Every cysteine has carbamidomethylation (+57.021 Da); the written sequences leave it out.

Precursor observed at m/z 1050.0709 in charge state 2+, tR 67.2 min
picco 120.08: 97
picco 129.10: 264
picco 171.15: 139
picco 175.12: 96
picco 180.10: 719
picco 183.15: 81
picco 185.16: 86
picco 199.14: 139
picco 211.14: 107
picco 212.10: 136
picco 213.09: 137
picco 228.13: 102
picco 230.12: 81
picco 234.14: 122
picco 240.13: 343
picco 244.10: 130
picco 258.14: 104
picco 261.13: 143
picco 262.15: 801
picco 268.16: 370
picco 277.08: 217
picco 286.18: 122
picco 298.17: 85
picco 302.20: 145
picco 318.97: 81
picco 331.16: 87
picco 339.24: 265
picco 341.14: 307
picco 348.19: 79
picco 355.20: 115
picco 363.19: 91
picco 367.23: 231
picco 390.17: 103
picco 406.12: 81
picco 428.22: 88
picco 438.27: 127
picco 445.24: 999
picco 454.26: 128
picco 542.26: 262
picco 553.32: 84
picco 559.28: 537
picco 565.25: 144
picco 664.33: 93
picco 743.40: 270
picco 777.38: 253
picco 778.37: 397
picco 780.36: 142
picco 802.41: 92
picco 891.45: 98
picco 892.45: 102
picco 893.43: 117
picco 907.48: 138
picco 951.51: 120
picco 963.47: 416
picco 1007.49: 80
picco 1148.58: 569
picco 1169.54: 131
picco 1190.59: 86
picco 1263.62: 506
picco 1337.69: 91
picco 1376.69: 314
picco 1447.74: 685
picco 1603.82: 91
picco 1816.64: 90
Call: VVSPLGVAIDGKGEIVTSDSR (prob. 99%)
Modified residues: none; Theoretical neutral mass: 2098.1270 Da; Precursor mass error: +0.1 ppm; Share of listed intensity explained: 41%; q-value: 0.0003; Organism: Phaeodactylum tricornutum; Precursor neutral mass: 2098.127 Da
Interpreted peaks:
picco 120.08: 97 (none)
picco 129.10: 264 (none)
picco 171.15: 139 (a2)
picco 175.12: 96 (y1)
picco 180.10: 719 (none)
picco 183.15: 81 (none)
picco 185.16: 86 (none)
picco 199.14: 139 (b2)
picco 211.14: 107 (none)
picco 212.10: 136 (none)
picco 213.09: 137 (none)
picco 228.13: 102 (int(GVA))
picco 230.12: 81 (none)
picco 234.14: 122 (none)
picco 240.13: 343 (none)
picco 244.10: 130 (none)
picco 258.14: 104 (none)
picco 261.13: 143 (none)
picco 262.15: 801 (y2)
picco 268.16: 370 (b3-H2O)
picco 277.08: 217 (none)
picco 286.18: 122 (b3)
picco 298.17: 85 (int(SPL))
picco 302.20: 145 (none)
picco 318.97: 81 (none)
picco 331.16: 87 (none)
picco 339.24: 265 (none)
picco 341.14: 307 (none)
picco 348.19: 79 (none)
picco 355.20: 115 (int(SPLG))
picco 363.19: 91 (none)
picco 367.23: 231 (int(PLGV))
picco 390.17: 103 (none)
picco 406.12: 81 (none)
picco 428.22: 88 (none)
picco 438.27: 127 (int(PLGVA))
picco 445.24: 999 (none)
picco 454.26: 128 (none)
picco 542.26: 262 (none)
picco 553.32: 84 (b6)
picco 559.28: 537 (none)
picco 565.25: 144 (y5)
picco 664.33: 93 (y6)
picco 743.40: 270 (none)
picco 777.38: 253 (none)
picco 778.37: 397 (none)
picco 780.36: 142 (none)
picco 802.41: 92 (y16²⁺)
picco 891.45: 98 (none)
picco 892.45: 102 (none)
picco 893.43: 117 (none)
picco 907.48: 138 (y18²⁺)
picco 951.51: 120 (none)
picco 963.47: 416 (y9)
picco 1007.49: 80 (none)
picco 1148.58: 569 (y11)
picco 1169.54: 131 (none)
picco 1190.59: 86 (none)
picco 1263.62: 506 (y12)
picco 1337.69: 91 (none)
picco 1376.69: 314 (y13)
picco 1447.74: 685 (y14)
picco 1603.82: 91 (y16)
picco 1816.64: 90 (none)

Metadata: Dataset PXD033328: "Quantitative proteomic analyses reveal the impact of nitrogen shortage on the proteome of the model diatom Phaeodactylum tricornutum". Organism(s): Phaeodactylum tricornutum. Sample conditions: strain: Pt1 CCMP2561; material: cells; time: 7 days. Enzymatic digestion was performed using trypsin. The mass spectrometer used was Q Exactive HF, with HCD as the fragmentation method.